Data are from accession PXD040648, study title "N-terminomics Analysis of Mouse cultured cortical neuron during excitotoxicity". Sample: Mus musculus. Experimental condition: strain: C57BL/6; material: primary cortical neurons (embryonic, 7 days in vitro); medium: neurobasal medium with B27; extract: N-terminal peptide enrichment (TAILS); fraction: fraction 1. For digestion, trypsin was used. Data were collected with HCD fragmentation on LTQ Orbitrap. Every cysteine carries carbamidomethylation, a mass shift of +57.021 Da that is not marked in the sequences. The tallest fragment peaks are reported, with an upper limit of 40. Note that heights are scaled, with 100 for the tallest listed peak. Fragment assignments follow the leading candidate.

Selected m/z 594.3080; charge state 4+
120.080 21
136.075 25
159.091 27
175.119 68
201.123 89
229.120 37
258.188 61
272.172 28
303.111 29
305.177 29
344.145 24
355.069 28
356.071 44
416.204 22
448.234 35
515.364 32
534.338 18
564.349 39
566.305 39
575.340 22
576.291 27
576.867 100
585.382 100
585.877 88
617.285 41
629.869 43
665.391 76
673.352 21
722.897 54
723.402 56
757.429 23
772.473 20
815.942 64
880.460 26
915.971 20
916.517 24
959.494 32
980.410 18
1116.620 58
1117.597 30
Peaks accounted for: 175.119 (y1 +R), 515.364 (y4 +IK(me2)A), 258.188 (y4²⁺), 564.349 (y10²⁺), 629.869 (y11²⁺ +M), 665.391 (y12²⁺ +A), 722.897 (y13²⁺ +D), 815.942 (y14²⁺ +W), 880.460 (y15²⁺ +E), 915.971 (y16²⁺ +A), 959.494 (y17²⁺ +S), 229.120 (b2 +VE), 344.145 (b3 +D), 201.123 (a2), 159.091 (W immonium), 723.402 (y13²⁺ isotope)
Best hit: VEDLSAEWDAMGGK(me2)VQDIK(me2)AR [80%]
Measured neutral mass: 2373.203 Da